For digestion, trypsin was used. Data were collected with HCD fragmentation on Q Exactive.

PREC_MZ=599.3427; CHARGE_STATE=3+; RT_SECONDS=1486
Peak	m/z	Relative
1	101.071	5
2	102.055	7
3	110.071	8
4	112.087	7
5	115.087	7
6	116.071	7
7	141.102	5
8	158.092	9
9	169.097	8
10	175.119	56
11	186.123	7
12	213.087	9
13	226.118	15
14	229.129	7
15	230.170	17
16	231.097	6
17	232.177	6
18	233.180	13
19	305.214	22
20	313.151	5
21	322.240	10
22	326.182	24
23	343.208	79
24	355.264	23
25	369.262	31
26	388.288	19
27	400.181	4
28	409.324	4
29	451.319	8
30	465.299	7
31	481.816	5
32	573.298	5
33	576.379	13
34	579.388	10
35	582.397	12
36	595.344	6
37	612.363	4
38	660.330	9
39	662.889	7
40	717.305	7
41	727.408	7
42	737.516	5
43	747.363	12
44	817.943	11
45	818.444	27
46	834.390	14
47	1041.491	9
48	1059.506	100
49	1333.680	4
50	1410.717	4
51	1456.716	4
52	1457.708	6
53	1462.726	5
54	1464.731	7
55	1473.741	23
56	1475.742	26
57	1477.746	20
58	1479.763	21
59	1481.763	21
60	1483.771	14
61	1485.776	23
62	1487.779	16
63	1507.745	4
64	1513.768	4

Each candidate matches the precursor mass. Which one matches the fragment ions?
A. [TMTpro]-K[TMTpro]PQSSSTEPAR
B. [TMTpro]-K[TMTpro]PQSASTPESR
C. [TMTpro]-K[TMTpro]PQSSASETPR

A
Matching the b and y ions to the spectrum gives 13 for A, 7 for B and 8 for C.

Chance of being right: 0.99
Marked peaks: 101.071: immonium Q | 102.055: immonium E | 112.087: immonium R-NH3 | 141.102: int PA-CO | 158.092: y1-NH3 | 169.097: int PA | 175.119: y1 | 213.087: int TE-H2O | 226.118: int PQ | 229.129: y2-NH3 | 231.097: int TE | 305.214: intact tag | 313.151: int PQS | 326.182: y3-NH3 | 343.208: y3 | 369.262: b1++ | 400.181: int PQSS | 481.816: b3++ | 573.298: y5 | 612.363: b6++ | 660.330: y6 | 662.889: b7++ | 727.408: b8++ | 737.516: b1 | 747.363: y7 | 834.390: y8 | 1041.491: y10-H2O | 1059.506: y10